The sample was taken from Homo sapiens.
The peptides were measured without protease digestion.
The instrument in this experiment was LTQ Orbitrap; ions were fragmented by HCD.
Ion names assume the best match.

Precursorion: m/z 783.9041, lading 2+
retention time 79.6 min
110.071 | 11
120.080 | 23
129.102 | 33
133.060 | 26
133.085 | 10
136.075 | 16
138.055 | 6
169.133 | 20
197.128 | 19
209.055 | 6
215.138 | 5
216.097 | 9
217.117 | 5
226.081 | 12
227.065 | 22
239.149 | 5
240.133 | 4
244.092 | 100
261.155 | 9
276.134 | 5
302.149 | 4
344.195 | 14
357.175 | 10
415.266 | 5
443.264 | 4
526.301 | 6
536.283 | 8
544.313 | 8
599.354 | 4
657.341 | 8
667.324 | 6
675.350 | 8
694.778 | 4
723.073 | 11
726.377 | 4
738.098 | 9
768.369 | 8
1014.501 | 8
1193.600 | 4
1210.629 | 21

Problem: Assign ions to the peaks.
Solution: 133.060 is y1, 261.155 is y2, 536.283 is y4, 667.324 is y5, 768.369 is y6, 1014.501 is y8, 1210.629 is y10, 726.377 is y12++, 244.092 is b2, 357.175 is b3, 1193.600 is y10-NH3, 226.081 is b2-H2O, 227.065 is b2-NH3, 216.097 is a2, 169.133 is int(PV-CO), 197.128 is int(PV), 276.134 is int(FQ), 344.195 is int(PVF), 443.264 is int(PVFV), 544.313 is int(PVFVT), 675.350 is int(PVFVTM), 120.080 is Imm-F

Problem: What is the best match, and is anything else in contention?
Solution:
1. DQIPVFVTMFQKN, 0.99